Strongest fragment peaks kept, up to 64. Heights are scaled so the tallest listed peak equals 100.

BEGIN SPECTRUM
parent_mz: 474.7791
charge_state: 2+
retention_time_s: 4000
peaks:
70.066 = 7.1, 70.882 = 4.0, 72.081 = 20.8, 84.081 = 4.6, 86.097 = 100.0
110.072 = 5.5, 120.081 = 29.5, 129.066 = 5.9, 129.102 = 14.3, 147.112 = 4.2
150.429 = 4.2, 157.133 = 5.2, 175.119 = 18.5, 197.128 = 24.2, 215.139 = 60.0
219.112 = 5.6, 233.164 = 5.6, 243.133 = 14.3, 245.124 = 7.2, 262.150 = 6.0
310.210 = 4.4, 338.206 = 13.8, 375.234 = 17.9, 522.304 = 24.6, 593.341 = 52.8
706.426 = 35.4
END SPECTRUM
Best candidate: EIIAFISR 99%
PTMs: none | Molecular formula: C44H73N11O12 | Precursor mass error: -0.4 ppm | Bonds covered: 6 of 7 | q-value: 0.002 | Observed mass: 947.544 Da
What each peak is:
86.097: imm L/I
120.081: imm F
175.119: y1
215.139: a2
219.112: internal-AF
243.133: b2
245.124: y2-NH3
262.150: y2
338.206: b3-H2O
375.234: y3
522.304: y4
593.341: y5
706.426: y6

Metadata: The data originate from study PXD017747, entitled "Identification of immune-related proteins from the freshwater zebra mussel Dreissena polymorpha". Organism(s): Dreissena polymorpha. Hemolymph centrifuged into hemocytes (Tri-reagent extraction) and plasma (acetone precipitation); short SDS-PAGE migration, single band, trypsin digestion; nanoLC C18 90 min gradient, Q Exactive HF data-dependent Top20, spectral counting. Protease for the digest: trypsin. Mass spectrometer: Q Exactive HF.